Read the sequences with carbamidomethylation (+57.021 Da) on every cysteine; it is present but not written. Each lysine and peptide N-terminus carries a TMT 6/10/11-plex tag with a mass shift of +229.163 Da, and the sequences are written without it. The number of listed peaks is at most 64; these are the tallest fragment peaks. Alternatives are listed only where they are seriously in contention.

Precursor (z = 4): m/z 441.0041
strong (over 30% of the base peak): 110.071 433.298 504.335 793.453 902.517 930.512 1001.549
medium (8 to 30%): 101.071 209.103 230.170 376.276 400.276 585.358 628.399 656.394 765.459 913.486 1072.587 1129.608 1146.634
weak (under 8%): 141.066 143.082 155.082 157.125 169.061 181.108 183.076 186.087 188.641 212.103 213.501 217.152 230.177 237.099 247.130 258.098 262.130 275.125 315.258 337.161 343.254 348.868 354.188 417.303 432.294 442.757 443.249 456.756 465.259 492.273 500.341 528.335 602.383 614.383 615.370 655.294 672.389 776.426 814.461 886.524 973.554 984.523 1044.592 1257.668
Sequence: LGQGAHHAAGQAGK
Confidence in the match: near certain
Modified residues: only the fixed ones
Molecular formula: C70[13C]8H127N23[15N]2O21
Theoretical neutral mass: 1759.9847 Da
Share of listed intensity explained: 90%
Backbone bonds with an ion: 13 of 13
From protein: Suprabasin (SBSN, Q6UWP8)
Protein positions: 512-525
Observed mass: 1759.987 Da
Ion assignments:
101.07 → imm. Q
110.07 → imm. H
143.08 → internal AA
181.11 → internal AH-CO
186.09 → internal GQ
188.64 → y1++
209.10 → internal AH
217.15 → y2++
230.17 → tag ion
247.13 → internal HH-CO
275.13 → internal HH
315.26 → a1+
337.16 → internal HAAG
343.25 → b1+
376.28 → y1+
400.28 → b2+
433.30 → y2+
456.76 → b7-H2O++
492.27 → b8-H2O++
500.34 → a3+
504.34 → y3+
528.34 → b3+
585.36 → b4+
614.38 → y4-H2O+
615.37 → y4-NH3+
628.40 → a5+
656.39 → b5+
672.39 → y5-NH3+
765.46 → a6+
776.43 → b6-NH3+
793.45 → b6+
814.46 → y7-NH3+
902.52 → a7+
913.49 → b7-NH3+
930.51 → b7+
973.55 → a8+
984.52 → b8-NH3+
1001.55 → b8+
1044.59 → a9+
1072.59 → b9+
1129.61 → b10+
1257.67 → b11+

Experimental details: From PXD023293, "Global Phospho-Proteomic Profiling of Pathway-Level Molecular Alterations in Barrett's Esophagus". Material from Homo sapiens was analysed. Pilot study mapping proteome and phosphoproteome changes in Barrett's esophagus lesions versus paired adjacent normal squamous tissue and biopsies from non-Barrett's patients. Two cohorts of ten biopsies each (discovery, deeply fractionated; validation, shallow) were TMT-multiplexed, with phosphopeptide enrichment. Sample details: material: esophageal biopsy; multiplexed: Barrett's esophagus, paired adjacent normal and non-Barrett's control biopsies. Proteins were subjected to digestion with trypsin. Recorded on Q Exactive HF-X. These are deconvoluted peaks, so an ion of higher charge, the precursor included, can appear at its 1+ m/z.